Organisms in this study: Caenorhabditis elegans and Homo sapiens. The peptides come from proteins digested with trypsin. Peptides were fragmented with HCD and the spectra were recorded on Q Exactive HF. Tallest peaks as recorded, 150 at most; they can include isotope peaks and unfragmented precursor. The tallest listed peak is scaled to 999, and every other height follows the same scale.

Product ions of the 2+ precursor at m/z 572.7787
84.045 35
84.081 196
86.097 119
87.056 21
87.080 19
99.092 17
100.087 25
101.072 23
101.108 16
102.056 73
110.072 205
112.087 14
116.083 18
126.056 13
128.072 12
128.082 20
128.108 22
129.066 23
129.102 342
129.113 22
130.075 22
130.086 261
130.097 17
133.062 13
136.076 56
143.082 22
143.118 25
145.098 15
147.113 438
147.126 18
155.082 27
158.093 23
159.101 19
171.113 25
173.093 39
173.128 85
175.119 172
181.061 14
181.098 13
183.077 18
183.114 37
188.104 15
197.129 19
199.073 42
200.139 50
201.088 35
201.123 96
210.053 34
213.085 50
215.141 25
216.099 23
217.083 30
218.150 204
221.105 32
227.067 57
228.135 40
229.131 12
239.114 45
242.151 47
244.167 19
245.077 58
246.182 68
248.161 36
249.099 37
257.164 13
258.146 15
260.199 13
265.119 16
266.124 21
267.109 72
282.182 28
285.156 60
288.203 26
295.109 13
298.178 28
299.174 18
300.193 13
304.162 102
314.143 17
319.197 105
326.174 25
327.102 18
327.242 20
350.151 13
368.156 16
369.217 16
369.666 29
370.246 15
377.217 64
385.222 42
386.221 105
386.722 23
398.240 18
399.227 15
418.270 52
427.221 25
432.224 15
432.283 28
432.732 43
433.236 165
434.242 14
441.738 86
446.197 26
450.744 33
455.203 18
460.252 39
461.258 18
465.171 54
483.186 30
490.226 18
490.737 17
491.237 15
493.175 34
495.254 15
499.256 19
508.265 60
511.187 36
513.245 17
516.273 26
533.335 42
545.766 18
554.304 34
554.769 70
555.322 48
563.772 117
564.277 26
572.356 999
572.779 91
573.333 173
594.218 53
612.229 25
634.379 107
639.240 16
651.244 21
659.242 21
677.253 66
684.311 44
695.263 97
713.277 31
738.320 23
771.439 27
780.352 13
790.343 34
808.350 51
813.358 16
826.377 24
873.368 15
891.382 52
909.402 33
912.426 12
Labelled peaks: y1 +K at 147.113; y2 +A at 218.150; y3 +T at 319.197; y4 +I at 432.283; y5 +T at 533.335; y6 +T at 634.379; y7 +H at 771.439; y7²⁺ at 386.221; y8²⁺ +E at 450.744; b2 +ED at 245.077; b4 +EH at 511.187; b5 +T at 612.229; b6 +T at 713.277; y1-H2O at 129.102; y1-NH3 at 130.086; y2-H2O at 200.139; y2-NH3 at 201.123; y7-H2O²⁺ at 377.217; y8-H2O²⁺ at 441.738; y9-H2O²⁺ at 499.256; b2-H2O at 227.067; b4-H2O at 493.175; b5-H2O at 594.218; b6-H2O at 695.263; b7-H2O at 808.350; b8-H2O at 909.402; b8-H2O²⁺ at 455.203; a1 at 102.056; a2 at 217.083; a4 at 483.186; precursor-H2O²⁺ at 563.772; precursor²⁺ at 572.779; internal-TA-CO at 145.098; internal-TA-H2O at 155.082; internal-TA at 173.093; internal-TI-H2O at 197.129; internal-TI at 215.141; internal-HT-H2O at 221.105; internal-HT at 239.114; internal-EH-H2O at 249.099; internal-EH at 267.109; internal-EHT at 368.156; immonium E-H2O at 84.045; immonium K-NH3 at 84.081; immonium L/I at 86.097; immonium K at 101.108; immonium H at 110.072; y7²⁺ isotope at 386.722; precursor-H2O²⁺ isotope at 564.277
Hits:
- EDEHTTITAK (very strong, 99%)
Modifications: none
Chemical formula: C47H77N13O20
Calculated mass: 1143.5408 Da
Intensity explained: 48%
Backbone bonds with an ion: 8 of 9
Order not shown by the fragments: E1-D2